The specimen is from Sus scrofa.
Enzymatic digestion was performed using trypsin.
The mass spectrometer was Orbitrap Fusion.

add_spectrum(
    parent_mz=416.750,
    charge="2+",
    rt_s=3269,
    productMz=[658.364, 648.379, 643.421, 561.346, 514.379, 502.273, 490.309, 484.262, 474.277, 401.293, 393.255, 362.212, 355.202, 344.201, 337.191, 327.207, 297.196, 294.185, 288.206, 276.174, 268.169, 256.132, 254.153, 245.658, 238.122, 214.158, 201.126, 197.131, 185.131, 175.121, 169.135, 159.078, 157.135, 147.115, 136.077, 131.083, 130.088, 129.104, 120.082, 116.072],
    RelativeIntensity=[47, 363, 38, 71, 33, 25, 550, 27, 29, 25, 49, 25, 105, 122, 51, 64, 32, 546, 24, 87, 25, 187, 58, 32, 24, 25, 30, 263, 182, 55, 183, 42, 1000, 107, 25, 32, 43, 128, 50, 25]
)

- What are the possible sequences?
  ALSAPVFK - 0.99

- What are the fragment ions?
  157.135: a2+, 490.309: y4+, 294.185: y2+, 648.379: y6+, 197.131: int. PV, 256.132: int. SAP, 169.135: int. PV-CO, 185.131: b2+, 129.104: y1-H2O+, 344.201: int. PVF, 147.115: y1+, 355.202: int. SAPV, 276.174: y2-H2O+, 561.346: y5+, 254.153: b3-H2O+, 120.082: immonium F, 393.255: y3+, 130.088: y1-NH3+, 159.078: int. SA, 131.083: int. SA-CO, 245.658: y4++, 201.126: int. LS, 268.169: int. APV, 238.122: int. SAP-H2O

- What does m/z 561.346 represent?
  Peak m/z 561.346 -> y5+: the last 5 residues (APVFK), charge 1+.

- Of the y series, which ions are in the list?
  y1, y2, y3, y4, y5 and y6.